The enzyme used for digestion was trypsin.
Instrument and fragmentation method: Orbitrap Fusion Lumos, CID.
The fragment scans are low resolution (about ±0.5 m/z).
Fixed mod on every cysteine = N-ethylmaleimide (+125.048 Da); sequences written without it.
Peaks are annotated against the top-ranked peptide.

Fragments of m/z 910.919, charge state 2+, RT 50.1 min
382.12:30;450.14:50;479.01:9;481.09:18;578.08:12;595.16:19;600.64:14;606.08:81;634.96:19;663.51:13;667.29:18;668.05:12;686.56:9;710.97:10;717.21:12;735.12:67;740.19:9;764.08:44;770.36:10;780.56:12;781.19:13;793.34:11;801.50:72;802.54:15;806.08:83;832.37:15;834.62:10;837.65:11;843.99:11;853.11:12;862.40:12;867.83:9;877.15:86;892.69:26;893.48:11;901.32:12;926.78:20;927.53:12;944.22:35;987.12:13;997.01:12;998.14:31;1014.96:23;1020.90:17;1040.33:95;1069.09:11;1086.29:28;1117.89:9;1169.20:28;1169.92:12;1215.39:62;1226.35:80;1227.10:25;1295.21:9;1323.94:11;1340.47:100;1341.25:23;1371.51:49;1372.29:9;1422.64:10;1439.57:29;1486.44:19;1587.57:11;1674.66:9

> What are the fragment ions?
y4 at 450.14, y6 +GV at 606.08, y7 +E at 735.12, y8 +A at 806.08, y9 +A at 877.15, y10 +Y at 1040.33, y11 +E at 1169.20, y12 +G at 1226.35, y13 +N at 1340.47, y14 +V at 1439.57, y15++ +Y at 801.50, b3 +AFY at 382.12, b4 +V at 481.09, b5 +N at 595.16, b7 +GE at 781.19, b8 +Y at 944.22, b10 +AA at 1086.29, b11 +E at 1215.39, b13 +GV at 1371.51, b14 +D at 1486.44, b16 +ST at 1674.66, y7-H2O at 717.21, b5-NH3 at 578.08, b6-NH3 at 634.96, b7-NH3 at 764.08

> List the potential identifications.
- AFYVNGEYAAEGVDSTK	99%

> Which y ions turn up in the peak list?
y4, y6, y7, y8, y9, y10, y11, y12, y13, y14 and y15.

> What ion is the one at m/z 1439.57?
The peak at m/z 1439.57 belongs to y14, i.e. the last 14 residues (VNGEYAAEGVDSTK), charge 1+.

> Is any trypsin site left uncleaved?
No site was missed.

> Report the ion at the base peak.
The identity of the m/z 1340.47 peak is y13: the last 13 residues (NGEYAAEGVDSTK), charge 1+.